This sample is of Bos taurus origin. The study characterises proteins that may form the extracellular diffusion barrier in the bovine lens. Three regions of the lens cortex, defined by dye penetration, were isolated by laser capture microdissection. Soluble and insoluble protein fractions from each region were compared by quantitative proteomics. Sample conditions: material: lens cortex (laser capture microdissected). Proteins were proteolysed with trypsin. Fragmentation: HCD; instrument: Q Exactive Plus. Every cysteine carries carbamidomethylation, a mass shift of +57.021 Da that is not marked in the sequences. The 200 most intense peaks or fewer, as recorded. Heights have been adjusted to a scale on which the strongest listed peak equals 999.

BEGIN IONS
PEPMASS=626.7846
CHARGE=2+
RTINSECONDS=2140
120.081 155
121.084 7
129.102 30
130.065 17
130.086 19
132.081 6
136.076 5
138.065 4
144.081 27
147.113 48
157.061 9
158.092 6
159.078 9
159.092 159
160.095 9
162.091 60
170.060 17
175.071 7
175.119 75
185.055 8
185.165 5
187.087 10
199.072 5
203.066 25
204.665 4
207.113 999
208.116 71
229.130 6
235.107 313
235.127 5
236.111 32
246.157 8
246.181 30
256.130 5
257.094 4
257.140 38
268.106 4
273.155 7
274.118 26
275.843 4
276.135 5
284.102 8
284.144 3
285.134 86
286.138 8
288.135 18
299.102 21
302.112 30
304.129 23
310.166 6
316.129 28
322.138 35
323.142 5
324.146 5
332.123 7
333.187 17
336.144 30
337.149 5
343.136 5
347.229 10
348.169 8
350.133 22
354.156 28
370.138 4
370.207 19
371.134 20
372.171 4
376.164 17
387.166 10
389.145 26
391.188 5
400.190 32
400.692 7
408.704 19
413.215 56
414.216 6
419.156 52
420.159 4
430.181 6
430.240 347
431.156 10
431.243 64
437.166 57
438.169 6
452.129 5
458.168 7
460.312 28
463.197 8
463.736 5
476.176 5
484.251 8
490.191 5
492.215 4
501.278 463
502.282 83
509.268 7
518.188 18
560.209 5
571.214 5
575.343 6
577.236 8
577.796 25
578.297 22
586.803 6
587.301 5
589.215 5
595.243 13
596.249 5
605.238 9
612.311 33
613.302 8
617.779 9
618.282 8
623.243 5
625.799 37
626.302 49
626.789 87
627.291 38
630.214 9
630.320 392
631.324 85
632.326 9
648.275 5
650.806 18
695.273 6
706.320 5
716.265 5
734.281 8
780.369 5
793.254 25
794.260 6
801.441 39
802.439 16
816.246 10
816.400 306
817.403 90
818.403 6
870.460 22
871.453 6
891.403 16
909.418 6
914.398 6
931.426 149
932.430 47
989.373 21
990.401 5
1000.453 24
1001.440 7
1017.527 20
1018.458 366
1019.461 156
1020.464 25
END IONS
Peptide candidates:
* SFSDWEAPSAR 0.99
Elemental formula: C55H77N15O19; Calculated monoisotopic mass: 1251.5520 Da; Error: +2.1 ppm; Share of listed intensity explained: 80%; Cleavages seen: 9 of 10; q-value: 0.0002; Protein's organism: Bos taurus; Neutral mass: 1251.555 Da; Order not shown by the fragments: S1-F2
Peaks accounted for: a2 at 207.113, y5 at 501.278, y6 at 630.320, y9 at 1018.458, y4 at 430.240, b2 at 235.107, y7 at 816.400, imm. W at 159.092, y9 isotope at 1019.461, imm. F at 120.081, y8 at 931.426, y7 isotope at 817.403, y6 isotope at 631.324, y5 isotope at 502.282, y1 at 175.119, a2 isotope at 208.116, y4 isotope at 431.243, b4 at 437.166, y4-NH3 at 413.215, b4-H2O at 419.156, y8 isotope at 932.430, b3 at 322.138, y6-H2O at 612.311, b2 isotope at 236.111, y7-NH3^2+ at 400.190, int DW at 302.112, int WE at 316.129, int SDW at 389.145, int DW-CO at 274.118, y9 2nd isotope at 1020.464, int SD at 203.066, y9-H2O at 1000.453, b3-H2O at 304.129, int FSD at 350.133, int SDW-H2O at 371.134, y7^2+ at 408.704, int WE-CO at 288.135, int SDWE at 518.188, y3 at 333.187, int DWE at 431.156, int WEA at 387.166, b5-H2O at 605.238, imm. W isotope at 160.095, y6 2nd isotope at 632.326, parent-H2O^2+ at 617.779, y5-NH3 at 484.251, parent-H2O^2+ isotope at 618.282, b6-H2O at 734.281, y2 at 246.157, int SD-H2O at 185.055, y9-NH3 at 1001.440, imm. F isotope at 121.084, int FSD-H2O at 332.123, int SD-CO at 175.071, y7-NH3^2+ isotope at 400.692, y2-NH3 at 229.130, y4-NH3 isotope at 414.216, b4 isotope at 438.169, y7 2nd isotope at 818.403, y8-NH3 at 914.398, y1-NH3 at 158.092, int APS at 256.130, b3 isotope at 323.142, b5 at 623.243, b4-H2O isotope at 420.159